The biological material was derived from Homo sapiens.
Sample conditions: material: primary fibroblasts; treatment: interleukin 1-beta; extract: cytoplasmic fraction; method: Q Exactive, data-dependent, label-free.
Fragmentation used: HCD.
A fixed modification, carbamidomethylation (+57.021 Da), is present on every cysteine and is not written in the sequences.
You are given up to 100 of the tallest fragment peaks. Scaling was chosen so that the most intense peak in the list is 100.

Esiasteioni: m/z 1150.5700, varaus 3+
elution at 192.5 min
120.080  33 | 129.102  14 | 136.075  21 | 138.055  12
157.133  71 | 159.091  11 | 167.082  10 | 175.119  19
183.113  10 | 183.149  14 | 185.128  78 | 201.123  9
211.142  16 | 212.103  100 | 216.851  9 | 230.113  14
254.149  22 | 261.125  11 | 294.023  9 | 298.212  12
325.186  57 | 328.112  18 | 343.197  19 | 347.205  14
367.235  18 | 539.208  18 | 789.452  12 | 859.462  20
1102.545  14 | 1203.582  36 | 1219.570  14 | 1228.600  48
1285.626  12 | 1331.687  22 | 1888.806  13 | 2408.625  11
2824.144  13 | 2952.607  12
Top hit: ALLSAPNPDDPLAN[+0.9840]DVAEQWKTNEAQAIETAR
How sure: unlikely, 30%
Other possibilities: ALLSAPNPDDPLANDVAEQWKTNEAQAIETAR at M+1 - unlikely, 30%; ALLSAPNPDDPLANDVAEQ[+0.9840]WKTNEAQAIETAR - unlikely, 20%; ALLSAPN[+0.9840]PDDPLANDVAEQWKTNEAQAIETAR - unlikely, 5%
Protein match: Ubiquitin-conjugating enzyme E2 N (UBE2N, P61088)
Position in protein: 110-141
Precursor neutral mass: 3448.688 Da
Assigned peaks (first sequence):
- 157.13: a2
- 159.09: immonium W
- 175.12: y1
- 183.11: int(LS-18)
- 183.15: int(PL-28)
- 185.13: b2
- 201.12: int(LS)
- 211.14: int(PL)
- 212.10: int(PN)
- 230.11: y4-17(2+)
- 298.21: b3
- 328.11: int(PDD)
- 347.21: y3
- 367.24: b4-18
- 539.21: int(PNPDD)
- 859.46: y8
- 1102.55: y10
- 1203.58: y11
- 1228.60: y22(2+)
- 1331.69: y12